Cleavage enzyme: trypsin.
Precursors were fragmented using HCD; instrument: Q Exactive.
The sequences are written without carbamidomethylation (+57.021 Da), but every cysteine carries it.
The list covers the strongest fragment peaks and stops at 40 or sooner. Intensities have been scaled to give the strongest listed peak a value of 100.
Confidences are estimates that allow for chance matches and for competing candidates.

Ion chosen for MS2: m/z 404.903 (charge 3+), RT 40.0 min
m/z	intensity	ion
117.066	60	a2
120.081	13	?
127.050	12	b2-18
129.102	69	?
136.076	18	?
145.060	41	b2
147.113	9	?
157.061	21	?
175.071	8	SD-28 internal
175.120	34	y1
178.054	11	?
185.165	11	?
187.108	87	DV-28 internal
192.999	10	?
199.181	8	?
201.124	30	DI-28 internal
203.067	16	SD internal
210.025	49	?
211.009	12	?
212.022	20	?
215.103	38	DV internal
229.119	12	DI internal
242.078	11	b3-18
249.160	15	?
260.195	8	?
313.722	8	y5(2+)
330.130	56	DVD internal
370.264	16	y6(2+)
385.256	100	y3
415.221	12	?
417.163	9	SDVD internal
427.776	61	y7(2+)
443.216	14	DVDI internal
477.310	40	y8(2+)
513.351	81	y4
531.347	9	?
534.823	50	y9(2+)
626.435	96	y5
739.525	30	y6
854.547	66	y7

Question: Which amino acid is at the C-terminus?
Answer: R (arginine).

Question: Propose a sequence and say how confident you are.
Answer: {"GSDVDIIKPLR": "very strong"}